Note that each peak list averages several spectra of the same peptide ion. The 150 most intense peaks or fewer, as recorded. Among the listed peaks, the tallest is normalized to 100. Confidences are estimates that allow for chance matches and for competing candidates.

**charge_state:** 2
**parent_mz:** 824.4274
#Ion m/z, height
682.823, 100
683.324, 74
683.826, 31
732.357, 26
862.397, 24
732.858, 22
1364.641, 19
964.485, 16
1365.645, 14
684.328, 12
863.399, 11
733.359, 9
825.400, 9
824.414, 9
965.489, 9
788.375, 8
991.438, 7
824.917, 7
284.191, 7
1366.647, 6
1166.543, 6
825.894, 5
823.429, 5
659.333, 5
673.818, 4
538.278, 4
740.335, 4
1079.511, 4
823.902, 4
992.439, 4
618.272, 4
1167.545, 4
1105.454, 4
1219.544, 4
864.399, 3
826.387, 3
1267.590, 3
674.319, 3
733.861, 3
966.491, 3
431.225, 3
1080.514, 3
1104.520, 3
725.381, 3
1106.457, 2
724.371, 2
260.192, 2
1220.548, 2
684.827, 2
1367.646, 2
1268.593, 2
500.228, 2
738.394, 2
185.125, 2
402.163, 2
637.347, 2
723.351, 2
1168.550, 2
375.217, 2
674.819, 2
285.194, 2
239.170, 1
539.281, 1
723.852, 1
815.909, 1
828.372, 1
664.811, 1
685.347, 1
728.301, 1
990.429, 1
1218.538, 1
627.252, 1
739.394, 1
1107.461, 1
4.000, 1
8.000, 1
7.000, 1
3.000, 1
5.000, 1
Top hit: AIVPTSDPETVYDIK, probability 99%
Mods: none | Chemical formula: C74H118N16O26 | Cleavages seen: 11 of 14 | Residues the ladder does not order: A1-I2, P8-E9, I14-K15
Assigned peaks:
260.192	y2+
375.217	y3+
538.278	y4+
637.347	y5+
738.394	y6+
964.485	y8+
1079.511	y9+
1166.543	y10+
1267.590	y11+
1364.641	y12+
682.823	y12++
732.357	y13++
185.125	b2+
284.191	b3+
673.818	y12-H2O++
723.351	y13-H2O++
815.909	prec-NH3++
824.414	prec++
627.252	PTSDPE internal
285.194	b3+ iso1
539.281	y4+ iso1
674.319	y12-H2O++ iso1
674.819	y12-H2O++ iso2
683.324	y12++ iso1
683.826	y12++ iso2
684.328	y12++ iso3
723.852	y13-H2O++ iso1
732.858	y13++ iso1
733.359	y13++ iso2
733.861	y13++ iso3
739.394	y6+ iso1
824.917	prec++ iso1
965.489	y8+ iso1
966.491	y8+ iso2
1080.514	y9+ iso1
1167.545	y10+ iso1
1168.550	y10+ iso2
1268.593	y11+ iso1
1365.645	y12+ iso1
1366.647	y12+ iso2
1367.646	y12+ iso3

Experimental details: The sample material stems from Zea mays. Fragmentation: CID.